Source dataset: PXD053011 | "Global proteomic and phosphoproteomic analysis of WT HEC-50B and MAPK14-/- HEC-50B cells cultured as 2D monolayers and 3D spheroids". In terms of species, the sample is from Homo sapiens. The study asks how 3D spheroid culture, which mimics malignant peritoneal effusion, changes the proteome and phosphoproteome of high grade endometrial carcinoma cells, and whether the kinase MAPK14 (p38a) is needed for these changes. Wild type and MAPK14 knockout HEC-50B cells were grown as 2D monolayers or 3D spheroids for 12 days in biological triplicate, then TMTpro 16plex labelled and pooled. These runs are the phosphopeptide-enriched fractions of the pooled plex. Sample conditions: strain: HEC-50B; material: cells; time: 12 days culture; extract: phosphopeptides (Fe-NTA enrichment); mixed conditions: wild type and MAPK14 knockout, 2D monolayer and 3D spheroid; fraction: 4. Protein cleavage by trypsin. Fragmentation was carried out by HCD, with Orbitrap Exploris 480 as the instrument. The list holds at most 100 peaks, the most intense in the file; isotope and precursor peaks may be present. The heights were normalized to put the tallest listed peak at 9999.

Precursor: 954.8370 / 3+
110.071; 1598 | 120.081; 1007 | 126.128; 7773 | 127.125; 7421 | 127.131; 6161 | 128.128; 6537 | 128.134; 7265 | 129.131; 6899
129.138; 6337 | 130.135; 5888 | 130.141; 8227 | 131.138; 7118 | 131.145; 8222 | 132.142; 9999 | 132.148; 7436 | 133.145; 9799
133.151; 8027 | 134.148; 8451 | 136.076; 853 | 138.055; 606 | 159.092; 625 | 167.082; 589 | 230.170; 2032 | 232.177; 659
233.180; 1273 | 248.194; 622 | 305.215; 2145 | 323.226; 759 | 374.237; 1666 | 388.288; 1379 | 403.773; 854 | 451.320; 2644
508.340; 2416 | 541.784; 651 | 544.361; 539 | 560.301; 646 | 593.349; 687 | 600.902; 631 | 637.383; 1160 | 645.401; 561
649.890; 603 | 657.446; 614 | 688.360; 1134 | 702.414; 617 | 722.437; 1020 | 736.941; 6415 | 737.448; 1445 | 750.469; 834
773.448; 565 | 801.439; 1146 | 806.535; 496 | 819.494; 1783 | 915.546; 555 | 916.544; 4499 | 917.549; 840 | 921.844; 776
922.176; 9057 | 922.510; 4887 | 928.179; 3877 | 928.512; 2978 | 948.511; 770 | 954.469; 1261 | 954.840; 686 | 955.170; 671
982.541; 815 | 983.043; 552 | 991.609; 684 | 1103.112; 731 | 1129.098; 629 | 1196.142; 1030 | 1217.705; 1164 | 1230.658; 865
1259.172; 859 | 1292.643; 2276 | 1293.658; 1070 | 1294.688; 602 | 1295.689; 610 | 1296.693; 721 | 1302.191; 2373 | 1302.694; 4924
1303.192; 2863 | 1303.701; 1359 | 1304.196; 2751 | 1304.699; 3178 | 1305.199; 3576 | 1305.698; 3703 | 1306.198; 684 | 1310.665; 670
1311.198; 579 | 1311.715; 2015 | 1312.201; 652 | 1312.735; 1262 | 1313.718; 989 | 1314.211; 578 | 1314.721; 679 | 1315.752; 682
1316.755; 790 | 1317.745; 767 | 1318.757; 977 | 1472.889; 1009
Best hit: [+304.2071]-S[+79.9663]GEQIFTQDVRPEQLLEGK[+304.2071]
Match confidence: very high
Share of listed intensity explained: 68% | Backbone bonds with an ion: 10 of 18 | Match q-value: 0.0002 | Protein match: Caskin-2 (CASKIN2, Q8WXE0) | Species: Homo sapiens | Measured neutral mass: 2861.489 Da | Residues the ladder does not order: G2-E3, Q4-I5, F6-D9, V10-R11, P12-E13, Q14-L15
Annotated peaks: [(132.142, "tag reporter"), (133.145, "tag reporter"), (922.176, "precursor-H3PO4(3+)"), (134.148, "tag reporter"), (130.141, "tag reporter"), (131.145, "tag reporter"), (133.151, "tag reporter"), (126.128, "tag reporter"), (132.148, "tag reporter"), (127.125, "tag reporter"), (128.134, "tag reporter"), (131.138, "tag reporter"), (129.131, "tag reporter"), (128.128, "tag reporter"), (736.941, "y10(2+)"), (129.138, "tag reporter"), (127.131, "tag reporter"), (130.135, "tag reporter"), (922.510, "precursor-H3PO4(3+)+i"), (451.320, "y1"), (508.340, "y2"), (1292.643, "b9-H3PO4"), (305.215, "intact tag"), (737.448, "y10(2+)+i"), (1217.705, "y8"), (637.383, "y3"), (801.439, "b5-H3PO4"), (688.360, "b4-H3PO4"), (1196.142, "y18(2+)"), (120.081, "immonium F"), (750.469, "y4"), (982.541, "y14(2+)"), (948.511, "b6-H3PO4"), (1103.112, "y16(2+)"), (954.840, "precursor(3+)"), (991.609, "y6"), (955.170, "precursor(3+)+i"), (560.301, "b3-H3PO4"), (1129.098, "b17-H3PO4(2+)"), (983.043, "y14(2+)+i")]